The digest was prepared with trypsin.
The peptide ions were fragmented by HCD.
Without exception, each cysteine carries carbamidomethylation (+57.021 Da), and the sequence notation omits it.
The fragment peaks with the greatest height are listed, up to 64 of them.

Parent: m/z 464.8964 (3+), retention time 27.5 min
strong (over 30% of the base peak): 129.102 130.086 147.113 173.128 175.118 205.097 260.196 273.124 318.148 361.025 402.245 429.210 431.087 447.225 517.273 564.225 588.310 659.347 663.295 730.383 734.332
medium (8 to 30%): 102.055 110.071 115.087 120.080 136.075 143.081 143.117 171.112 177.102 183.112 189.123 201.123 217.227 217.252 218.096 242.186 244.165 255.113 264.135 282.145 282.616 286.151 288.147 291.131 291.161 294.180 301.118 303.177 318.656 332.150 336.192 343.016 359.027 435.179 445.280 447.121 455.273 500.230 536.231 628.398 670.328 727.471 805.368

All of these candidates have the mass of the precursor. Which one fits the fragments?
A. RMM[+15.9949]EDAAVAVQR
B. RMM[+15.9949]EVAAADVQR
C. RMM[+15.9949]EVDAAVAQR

RMM[+15.9949]EVAAADVQR (B).

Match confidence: 0.90
Lower-ranked matches: RM[+15.9949]MEVAAADVQR (prob. 0.10)
Fragment matches (top candidate):
* 102.055 = imm. E
* 175.118 = y1
* 218.096 = b3++
* 282.616 = b4++
* 286.151 = y2-NH3
* 288.147 = b2
* 303.177 = y2
* 332.150 = b5++
* 402.245 = y3
* 435.179 = b3
* 500.230 = b4-CH4SO
* 517.273 = y4
* 536.231 = a4
* 564.225 = b4
* 588.310 = y5
* 659.347 = y6
* 663.295 = b5
* 730.383 = y7
* 734.332 = b6
* 805.368 = b7